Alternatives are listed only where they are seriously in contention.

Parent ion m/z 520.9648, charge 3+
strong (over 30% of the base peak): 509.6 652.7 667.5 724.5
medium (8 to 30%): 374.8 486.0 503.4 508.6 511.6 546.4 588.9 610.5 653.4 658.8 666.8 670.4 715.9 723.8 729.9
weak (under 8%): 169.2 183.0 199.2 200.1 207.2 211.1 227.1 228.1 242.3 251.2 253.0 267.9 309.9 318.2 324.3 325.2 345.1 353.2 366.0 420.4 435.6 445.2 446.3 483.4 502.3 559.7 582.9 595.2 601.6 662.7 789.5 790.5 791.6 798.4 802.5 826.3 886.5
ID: INNQTVTLQDLR(+10)K(+8)
Confidence in the match: 99%
PTMs: a heavy SILAC label on R12 and a heavy SILAC label on K13
Chemical formula: C53[13C]12H115N15[15N]6O22
Intensity explained: 49%
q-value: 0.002
Source protein: DNA repair protein RecN (recN, A0A0H3KCW4)
Location: 108-120
Observed mass: 1559.873 Da
Order not shown by the fragments: T5-V6, T7-K13
Assigned peaks: 228.1 -> b2 | 446.3 -> y7²⁺ | 483.4 -> y12³⁺ | 546.4 -> y9²⁺ | 610.5 -> y10²⁺ | 653.4 -> b6-NH3 | 658.8 -> y11-NH3²⁺ or y11-H2O²⁺ | 667.5 -> y11²⁺ | 670.4 -> b6 | 715.9 -> y12-NH3²⁺ or y12-H2O²⁺ | 724.5 -> y12²⁺

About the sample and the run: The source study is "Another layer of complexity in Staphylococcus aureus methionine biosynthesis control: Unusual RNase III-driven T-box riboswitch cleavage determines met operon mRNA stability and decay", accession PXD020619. organism=Staphylococcus aureus subsp. aureus str. Newman. Recorded for this sample: strain: Newman; material: cells; medium: chemically defined medium without methionine; treatment: methionine addition after methionine deprivation; dose: 10 mM methionine. The peptides result from digestion with trypsin. Low-resolution MS/MS; allow 0.5 m/z on fragment masses.